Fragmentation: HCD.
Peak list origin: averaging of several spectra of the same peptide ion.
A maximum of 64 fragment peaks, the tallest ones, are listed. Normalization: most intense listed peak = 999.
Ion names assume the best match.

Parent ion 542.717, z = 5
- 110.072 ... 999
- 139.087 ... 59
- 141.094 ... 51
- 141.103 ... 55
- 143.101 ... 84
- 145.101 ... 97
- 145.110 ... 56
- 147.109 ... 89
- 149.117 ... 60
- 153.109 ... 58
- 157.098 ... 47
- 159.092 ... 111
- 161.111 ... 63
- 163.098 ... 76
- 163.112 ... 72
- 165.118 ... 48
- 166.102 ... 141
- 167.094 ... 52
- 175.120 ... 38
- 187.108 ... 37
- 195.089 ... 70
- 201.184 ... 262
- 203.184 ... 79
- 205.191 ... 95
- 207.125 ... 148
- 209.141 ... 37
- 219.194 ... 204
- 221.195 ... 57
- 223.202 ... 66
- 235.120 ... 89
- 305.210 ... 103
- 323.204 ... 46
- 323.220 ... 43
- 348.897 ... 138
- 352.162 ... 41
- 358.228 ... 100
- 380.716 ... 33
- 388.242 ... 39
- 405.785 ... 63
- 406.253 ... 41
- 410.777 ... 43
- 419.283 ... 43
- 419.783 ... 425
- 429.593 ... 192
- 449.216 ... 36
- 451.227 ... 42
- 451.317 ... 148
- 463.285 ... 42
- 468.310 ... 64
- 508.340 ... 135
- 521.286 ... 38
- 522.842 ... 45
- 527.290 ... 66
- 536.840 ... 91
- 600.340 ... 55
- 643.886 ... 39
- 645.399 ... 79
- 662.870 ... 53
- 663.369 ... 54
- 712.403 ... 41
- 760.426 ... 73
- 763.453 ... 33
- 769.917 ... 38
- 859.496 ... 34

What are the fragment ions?
mz,ion
451.317,y1
508.340,y2
645.399,y3
323.204,y3^2
760.426,y4
380.716,y4^2
859.496,y5
527.290,y7^2
662.870,y10^2
712.403,y11^2
769.917,y12^2
419.783,b2^2
468.310,b3^2
536.840,b4^2
358.228,b4^3
643.886,b6^2
429.593,b6^3
410.777,b2-H2O^2
763.453,b9-H2O^2
157.098,internal VG
167.094,internal GH-CO
195.089,internal GH
207.125,internal PH-CO
235.120,internal PH
352.162,internal HVN[Deamidated]
449.216,internal PHVN[Deamidated]
451.227,internal HVN[Deamidated]V
110.072,imm. H
305.210,cleaved tag
663.369,y10^2 13C

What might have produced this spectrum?
[iTRAQ8plex]-TK[iTRAQ8plex]PHVN[Deamidated]VGTIGHVDHGK[iTRAQ8plex] (confidence 99%)